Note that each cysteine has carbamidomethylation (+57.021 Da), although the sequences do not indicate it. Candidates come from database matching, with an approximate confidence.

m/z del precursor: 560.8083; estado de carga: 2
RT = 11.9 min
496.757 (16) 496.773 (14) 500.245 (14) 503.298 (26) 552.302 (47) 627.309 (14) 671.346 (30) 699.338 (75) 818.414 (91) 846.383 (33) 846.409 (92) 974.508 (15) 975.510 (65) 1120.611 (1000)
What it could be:
1) DRVEQAFKK | 99%
Elemental formula: C49H81N15O15 | Calculated monoisotopic mass: 1119.6037 Da | Cleavages seen: 5 of 8 | Measured neutral mass: 1119.602 Da
Marked peaks:
y8++	503.30
b4+	500.25
b6+	699.34
b7+	846.41
b8+	974.51
a6+	671.35
a7+	818.41
p-NH3++	552.30
p+	1120.61

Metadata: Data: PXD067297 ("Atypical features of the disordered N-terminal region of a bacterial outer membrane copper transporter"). Taxonomy: Caulobacter vibrioides NA1000. Conditions of this sample: strain: NA1000; medium: PYE. The digesting enzyme was trypsin. Spectra were acquired on timsTOF Pro.